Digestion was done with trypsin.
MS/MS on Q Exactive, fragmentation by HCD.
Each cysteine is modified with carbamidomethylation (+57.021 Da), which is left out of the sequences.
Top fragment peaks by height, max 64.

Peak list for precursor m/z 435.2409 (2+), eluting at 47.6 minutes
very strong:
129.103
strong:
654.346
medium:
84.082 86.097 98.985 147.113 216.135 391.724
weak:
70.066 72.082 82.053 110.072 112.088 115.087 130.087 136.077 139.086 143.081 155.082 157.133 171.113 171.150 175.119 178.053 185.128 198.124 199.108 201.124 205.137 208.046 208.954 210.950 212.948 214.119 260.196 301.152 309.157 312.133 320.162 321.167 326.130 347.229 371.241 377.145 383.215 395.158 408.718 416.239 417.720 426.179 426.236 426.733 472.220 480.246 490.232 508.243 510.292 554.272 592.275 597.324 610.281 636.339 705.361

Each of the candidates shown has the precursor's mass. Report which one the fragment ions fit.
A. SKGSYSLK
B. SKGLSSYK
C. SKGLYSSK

A: SKGSYSLK. A count of matched b and y ions gives 9 for A, 5 for B and 6 for C.

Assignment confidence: 99%
Peak assignments:
  84.082 imm K-NH3
  86.097 imm L/I
  129.103 y1-H2O
  130.087 y1-NH3
  136.077 imm Y
  147.113 y1
  198.124 b2-H2O
  199.108 b2-NH3
  201.124 int SL
  216.135 b2
  260.196 y2
  347.229 y3
  383.215 y7-NH3++
  391.724 y7++
  395.158 int GSYS
  426.236 prec-H2O++
  510.292 y4
  592.275 b6-H2O
  597.324 y5
  610.281 b6
  636.339 y6-H2O
  654.346 y6
  705.361 b7-H2O